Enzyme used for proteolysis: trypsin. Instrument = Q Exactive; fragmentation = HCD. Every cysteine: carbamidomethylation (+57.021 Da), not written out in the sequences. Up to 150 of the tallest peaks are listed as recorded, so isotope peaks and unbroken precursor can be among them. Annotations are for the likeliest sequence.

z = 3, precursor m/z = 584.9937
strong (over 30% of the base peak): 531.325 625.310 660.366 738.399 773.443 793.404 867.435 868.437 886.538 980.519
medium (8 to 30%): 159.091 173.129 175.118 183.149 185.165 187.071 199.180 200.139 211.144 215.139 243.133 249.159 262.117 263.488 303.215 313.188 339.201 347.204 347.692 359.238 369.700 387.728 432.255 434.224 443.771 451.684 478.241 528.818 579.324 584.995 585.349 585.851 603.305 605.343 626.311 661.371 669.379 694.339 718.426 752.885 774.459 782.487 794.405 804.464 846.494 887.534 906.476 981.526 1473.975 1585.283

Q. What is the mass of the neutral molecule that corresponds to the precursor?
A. Computed: 1751.959 Da. Method: (m/z − 1.00728) × 3.

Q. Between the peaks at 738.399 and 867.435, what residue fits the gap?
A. Gap 129.036: glutamate (E), residue mass 129.043.

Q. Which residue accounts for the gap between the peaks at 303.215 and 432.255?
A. A gap of 129.040 fits glutamate (E), residue mass 129.043.

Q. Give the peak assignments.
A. 175.118 y1 +R, 303.215 y2 +K, 432.255 y3 +E, 531.325 y4 +V, 660.366 y5 +E, 773.443 y6 +I, 886.538 y7 +L, 443.771 y7++, 478.241 b4, 625.310 b5 +F, 738.399 b6 +L, 369.700 b6++, 867.435 b7 +E, 434.224 b7++, 980.519 b8 +L, 603.305 b10-NH3++, 579.324 precursor-NH3+++, 584.995 precursor+++, 215.139 int LE-CO, 243.133 int LE, 626.311 b5 13C, 661.371 y5 13C, 868.437 b7 13C, 887.534 y7 13C, 981.526 b8 13C

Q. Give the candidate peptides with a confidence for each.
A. {"RAYSFLELIEVEKR": 0.99}

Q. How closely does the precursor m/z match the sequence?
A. The computed m/z is 584.9929; the error is therefore +1.3 ppm.